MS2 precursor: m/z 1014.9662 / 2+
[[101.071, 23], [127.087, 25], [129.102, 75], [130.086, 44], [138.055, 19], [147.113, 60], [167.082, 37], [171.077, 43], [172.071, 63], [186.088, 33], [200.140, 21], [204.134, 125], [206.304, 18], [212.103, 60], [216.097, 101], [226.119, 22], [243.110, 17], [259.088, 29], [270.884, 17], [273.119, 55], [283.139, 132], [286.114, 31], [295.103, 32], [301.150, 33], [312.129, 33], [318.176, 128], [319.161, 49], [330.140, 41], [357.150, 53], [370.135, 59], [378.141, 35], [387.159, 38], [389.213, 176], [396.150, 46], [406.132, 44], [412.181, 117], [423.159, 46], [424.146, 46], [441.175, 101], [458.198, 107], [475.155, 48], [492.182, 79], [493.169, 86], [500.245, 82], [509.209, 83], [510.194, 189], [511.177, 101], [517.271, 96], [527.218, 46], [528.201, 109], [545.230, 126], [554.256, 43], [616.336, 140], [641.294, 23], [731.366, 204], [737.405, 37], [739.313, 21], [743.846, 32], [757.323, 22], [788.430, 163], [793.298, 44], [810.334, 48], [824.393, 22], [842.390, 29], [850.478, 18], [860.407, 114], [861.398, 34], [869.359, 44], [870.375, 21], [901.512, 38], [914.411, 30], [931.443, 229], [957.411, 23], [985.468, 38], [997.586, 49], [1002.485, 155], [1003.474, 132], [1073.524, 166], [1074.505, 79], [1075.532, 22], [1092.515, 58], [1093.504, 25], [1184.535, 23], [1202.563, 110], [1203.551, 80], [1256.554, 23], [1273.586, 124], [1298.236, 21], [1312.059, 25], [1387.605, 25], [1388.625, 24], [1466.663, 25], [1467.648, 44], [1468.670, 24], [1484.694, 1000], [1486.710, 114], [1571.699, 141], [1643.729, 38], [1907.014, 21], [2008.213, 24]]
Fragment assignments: y1 +K at 147.113 | y2 +G at 204.134 | y3 +N at 318.176 | y4 +A at 389.213 | y5 +Q at 517.271 | y6 +V at 616.336 | y7 +D at 731.366 | y8 +E at 860.407 | y9 +A at 931.443 | y10 +A at 1002.485 | y11 +A at 1073.524 | y12 +E at 1202.563 | y13 +A at 1273.586 | y15 +PN at 1484.694 | b2 +TN at 216.097 | b3 +G at 273.119 | b4 +N at 387.159 | b5 +A at 458.198 | b6 +S at 545.230 | y1-H2O at 129.102 | y1-NH3 at 130.086 | y3-NH3 at 301.150 | y5-NH3 at 500.245 | y8-H2O at 842.390 | y9-NH3 at 914.411 | b4-NH3 at 370.135 | b5-NH3 at 441.175 | b6-H2O at 527.218 | b6-NH3 at 528.201 | b9-NH3 at 810.334 | int(NG) at 172.071 | int(NA) at 186.088 | int(PN) at 212.103 | int(GNA) at 243.110 | int(PNA) at 283.139 | int(NGN) at 286.114 | int(GNAS) at 330.140 | int(NGNA) at 357.150 | int(PNAE) at 412.181 | int(PNAEAA) at 554.256 | imm(Q) at 101.071
Best match: TNGNASPNAEAAAEDVQANGK [0.99]
Mods: none; Monoisotopic mass: 2027.9144 Da; Precursor mass error: +1.7 ppm; Explained intensity: 62%; Organism: Danio rerio; Order taken from the database: T1-N2, P7-N8

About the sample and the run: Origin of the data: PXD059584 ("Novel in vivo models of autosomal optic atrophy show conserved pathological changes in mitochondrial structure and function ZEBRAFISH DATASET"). Sample: Danio rerio. Proteolysis: trypsin. Acquired on Q Exactive. Fragment m/z values are singly charged equivalents where a charge could be assigned, and as recorded otherwise.